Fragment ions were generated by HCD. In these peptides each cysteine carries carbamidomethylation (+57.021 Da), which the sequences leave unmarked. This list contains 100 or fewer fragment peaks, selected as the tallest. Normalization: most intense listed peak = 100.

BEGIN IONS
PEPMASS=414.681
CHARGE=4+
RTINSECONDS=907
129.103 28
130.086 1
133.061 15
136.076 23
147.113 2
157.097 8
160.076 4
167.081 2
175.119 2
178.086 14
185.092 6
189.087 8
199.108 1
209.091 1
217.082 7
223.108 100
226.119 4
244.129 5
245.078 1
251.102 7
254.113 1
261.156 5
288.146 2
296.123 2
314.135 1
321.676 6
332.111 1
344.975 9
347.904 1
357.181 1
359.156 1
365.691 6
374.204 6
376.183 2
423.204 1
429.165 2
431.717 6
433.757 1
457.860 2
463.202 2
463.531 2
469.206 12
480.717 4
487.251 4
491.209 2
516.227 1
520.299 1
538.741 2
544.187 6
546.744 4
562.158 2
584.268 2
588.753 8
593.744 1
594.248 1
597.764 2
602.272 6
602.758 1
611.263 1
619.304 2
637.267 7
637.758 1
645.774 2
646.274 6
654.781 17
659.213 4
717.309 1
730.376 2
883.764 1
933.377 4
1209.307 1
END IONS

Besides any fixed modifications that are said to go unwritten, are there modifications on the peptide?
The answer is no.

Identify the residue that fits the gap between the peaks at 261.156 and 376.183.
The peaks are 115.027 apart, matching aspartate (D) with residue mass 115.027.

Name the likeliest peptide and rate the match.
SYPSEDDDKKDDKN (prob. 99%)

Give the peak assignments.
y1 133.061
y2 261.156
y3 376.183
y4 491.209
y5 619.304
y6++ 374.204
y7++ 431.717
y7+++ 288.146
y9++ 546.744
y10++ 611.263
y11++ 654.781
y12+++ 469.206
b2 251.102
y2-NH3 244.129
y3-NH3 359.156
y5-NH3 602.272
y6-NH3 730.376
y6-NH3++ 365.691
y7-NH3++ 423.204
y8-NH3++ 480.717
y10-NH3++ 602.758
y11-H2O++ 645.774
a2 223.108
internal PS-CO 157.097
internal PS-H2O 167.081
internal PS 185.092
internal SE-CO 189.087
internal SE 217.082
internal ED 245.078
internal PSE-H2O 296.123
internal PSE 314.135
internal SED 332.111
internal PSED 429.165
internal DDKK 487.251
internal PSEDD 544.187
internal PSEDDD 659.213
Y immonium 136.076

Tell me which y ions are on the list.
y1, y2, y3, y4, y5, y6, y7, y9, y10, y11 and y12.

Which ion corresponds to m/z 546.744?
At m/z 546.744: y9++, corresponding to the last 9 residues (DDDKKDDKN), charge 2+.

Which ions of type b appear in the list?
b2.

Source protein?
Chromobox protein homolog 1 (CBX1, P83916), residues 172 to 185.